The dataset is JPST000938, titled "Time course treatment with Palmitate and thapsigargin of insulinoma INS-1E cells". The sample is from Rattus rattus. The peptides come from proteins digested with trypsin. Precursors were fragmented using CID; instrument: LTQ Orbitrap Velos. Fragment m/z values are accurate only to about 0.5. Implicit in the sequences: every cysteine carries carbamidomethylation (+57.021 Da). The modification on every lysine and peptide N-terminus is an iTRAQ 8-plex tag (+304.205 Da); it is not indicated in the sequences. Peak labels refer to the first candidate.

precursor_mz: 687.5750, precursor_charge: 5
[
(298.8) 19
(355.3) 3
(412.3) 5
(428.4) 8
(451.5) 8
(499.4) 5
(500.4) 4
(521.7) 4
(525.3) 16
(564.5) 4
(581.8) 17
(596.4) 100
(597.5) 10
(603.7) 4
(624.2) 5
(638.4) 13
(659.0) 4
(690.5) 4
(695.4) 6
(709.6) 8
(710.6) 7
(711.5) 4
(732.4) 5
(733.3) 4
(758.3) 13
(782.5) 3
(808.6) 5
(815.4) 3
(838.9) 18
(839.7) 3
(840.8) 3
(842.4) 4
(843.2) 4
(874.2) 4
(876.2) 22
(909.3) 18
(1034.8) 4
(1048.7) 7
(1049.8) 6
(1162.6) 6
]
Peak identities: 298.8: y6²⁺, 355.3: y7²⁺, 428.4: y4, 499.4: y5, 525.3: b2, 596.4: y6, 597.5: y6 isotope, 638.4: b3, 695.4: b4, 709.6: y7, 758.3: y18³⁺, 808.6: y8, 838.9: y20³⁺, 1048.7: b13²⁺, 1162.6: b8
Match: GYLGPEQLP[Oxidation]DCLKGCDVVVIPAGVPR
Confidence in the match: 35%
Observed mass: 3432.839 Da